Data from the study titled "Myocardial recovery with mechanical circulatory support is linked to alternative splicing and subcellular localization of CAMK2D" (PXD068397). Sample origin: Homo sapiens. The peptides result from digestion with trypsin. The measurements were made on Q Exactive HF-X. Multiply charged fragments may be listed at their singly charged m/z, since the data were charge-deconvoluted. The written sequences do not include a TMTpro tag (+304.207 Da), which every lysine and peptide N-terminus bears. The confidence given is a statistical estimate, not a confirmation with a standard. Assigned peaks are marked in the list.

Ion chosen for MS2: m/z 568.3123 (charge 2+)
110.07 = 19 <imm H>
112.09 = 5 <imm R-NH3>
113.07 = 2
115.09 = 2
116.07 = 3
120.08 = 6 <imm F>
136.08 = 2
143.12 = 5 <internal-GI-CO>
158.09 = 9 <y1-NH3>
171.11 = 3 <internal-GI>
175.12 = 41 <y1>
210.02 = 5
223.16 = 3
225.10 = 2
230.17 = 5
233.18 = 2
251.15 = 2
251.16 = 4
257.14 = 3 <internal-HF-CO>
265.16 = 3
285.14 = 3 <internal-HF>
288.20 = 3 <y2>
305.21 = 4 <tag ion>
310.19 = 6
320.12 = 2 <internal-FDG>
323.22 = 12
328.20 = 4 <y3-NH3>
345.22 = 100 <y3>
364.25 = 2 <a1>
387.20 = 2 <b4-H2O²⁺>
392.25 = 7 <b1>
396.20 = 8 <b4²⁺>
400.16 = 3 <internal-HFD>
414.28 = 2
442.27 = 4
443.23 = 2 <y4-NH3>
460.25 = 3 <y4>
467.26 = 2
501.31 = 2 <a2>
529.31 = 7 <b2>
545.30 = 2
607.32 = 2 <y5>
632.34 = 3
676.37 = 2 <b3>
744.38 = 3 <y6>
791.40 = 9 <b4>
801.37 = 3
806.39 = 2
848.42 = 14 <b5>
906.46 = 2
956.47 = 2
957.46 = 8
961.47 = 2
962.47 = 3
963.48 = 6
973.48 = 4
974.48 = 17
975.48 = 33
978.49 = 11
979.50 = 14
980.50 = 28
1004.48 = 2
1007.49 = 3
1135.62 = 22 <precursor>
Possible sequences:
* SHFDGIR: near certain, 99%
Monoisotopic mass: 1134.6106 Da
Bond coverage: 6 of 6
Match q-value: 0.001
Precursor neutral mass: 1134.610 Da
Stretches of unproven order: none